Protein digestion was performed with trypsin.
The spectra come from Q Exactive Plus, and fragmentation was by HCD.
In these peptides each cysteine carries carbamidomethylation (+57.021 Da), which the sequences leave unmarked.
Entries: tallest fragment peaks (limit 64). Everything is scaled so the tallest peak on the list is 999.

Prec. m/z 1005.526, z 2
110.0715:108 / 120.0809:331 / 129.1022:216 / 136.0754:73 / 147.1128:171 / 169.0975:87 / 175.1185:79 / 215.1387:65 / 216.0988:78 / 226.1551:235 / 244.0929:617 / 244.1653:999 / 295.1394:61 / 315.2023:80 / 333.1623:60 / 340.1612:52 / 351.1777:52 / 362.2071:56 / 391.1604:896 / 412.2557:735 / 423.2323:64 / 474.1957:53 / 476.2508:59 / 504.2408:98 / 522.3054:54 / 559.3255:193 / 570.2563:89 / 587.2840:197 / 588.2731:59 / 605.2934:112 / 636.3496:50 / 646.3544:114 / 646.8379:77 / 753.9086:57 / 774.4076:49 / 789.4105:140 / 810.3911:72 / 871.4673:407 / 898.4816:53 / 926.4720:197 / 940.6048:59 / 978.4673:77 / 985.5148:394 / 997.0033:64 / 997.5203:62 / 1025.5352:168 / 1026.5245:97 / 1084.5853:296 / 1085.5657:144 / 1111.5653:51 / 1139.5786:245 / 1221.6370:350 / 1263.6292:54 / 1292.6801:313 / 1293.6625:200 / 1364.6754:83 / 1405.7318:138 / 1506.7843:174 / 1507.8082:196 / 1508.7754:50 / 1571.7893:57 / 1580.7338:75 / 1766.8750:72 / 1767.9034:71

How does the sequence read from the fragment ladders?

Charge 2+ and m/z 1005.526 put the neutral mass of the precursor at 2009.037 Da.

y ladder (C-terminus first), start = water + proton (19.018):
y1 147.1128: +128.0950 = K
y2 244.1653: +97.0525 = P
y3 315.2023: +71.0370 = A
y4 412.2557: +97.0534 = P
y5 559.3255: +147.0698 = F
y6 646.3544: +87.0289 = S
y7 774.4076: +128.0532 = Q
y8 871.4673: +97.0597 = P
y9 985.5148: +114.0475 = N
y10 1084.5853: +99.0705 = V
y11 1221.6370: +137.0517 = H
y12 1292.6801: +71.0431 = A
The last y ion falls 717.36 short of MH+, which corresponds to an unresolved gap

The b-ion series, read from the N-terminus, with a start of 1.007 (one proton):
b2 244.0929: +243.0856 = a gap that fits D + Q, or E + N, or G + W (order open)
b3 391.1604: +147.0675 = F
b4 504.2408: +113.0804 = L/I
b5 605.2934: +101.0526 = T
b7 789.4105: +184.1171 = a gap that fits A + L/I (order open)
b8 926.4720: +137.0615 = H
b9 1025.5352: +99.0632 = V
b10 1139.5786: +114.0434 = N
b12 1364.6754: +225.0968 = a gap that fits P + Q (order open)
b 1766.8750: +402.1996 = an unresolved gap
From the final b ion to the whole peptide (MH+ minus water): 225.16 = a gap that fits K + P (order open)

Joining the ladders at b 605.2934 and y 1292.6801: 113.08 = L/I

Reading, N- to C-terminus: {243.0856}FLTLAHVNPQSFPAPK (unresolved stretches are given as masses). I and L are not distinguished.

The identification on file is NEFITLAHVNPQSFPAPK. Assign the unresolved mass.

243.0856 Da is NE, whose residues add up to 243.086.
Total: 2009.037 Da calculated, 2009.037 Da from the precursor.

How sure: almost certain
Identified fragments:
110.0715  Imm-H
120.0809  Imm-F
129.1022  y1-H2O
147.1128  y1
169.0975  internal PA
215.1387  internal IT
216.0988  a2
226.1551  y2-H2O
244.0929  b2
244.1653  y2
315.2023  y3
340.1612  internal NPQ
351.1777  internal HVN
362.2071  internal FIT
391.1604  b3
412.2557  y4
423.2323  internal TLAH
476.2508  a4
504.2408  b4
559.3255  y5
587.2840  b5-H2O
588.2731  b5-NH3
605.2934  b5
646.3544  y6
646.8379  y12^2+
753.9086  y14^2+
774.4076  y7
789.4105  b7
871.4673  y8
898.4816  a8
926.4720  b8
985.5148  y9
997.0033  prec-NH3^2+
1025.5352  b9
1084.5853  y10
1139.5786  b10
1221.6370  y11
1292.6801  y12
1364.6754  b12
1405.7318  y13
1506.7843  y14
1766.8750  b16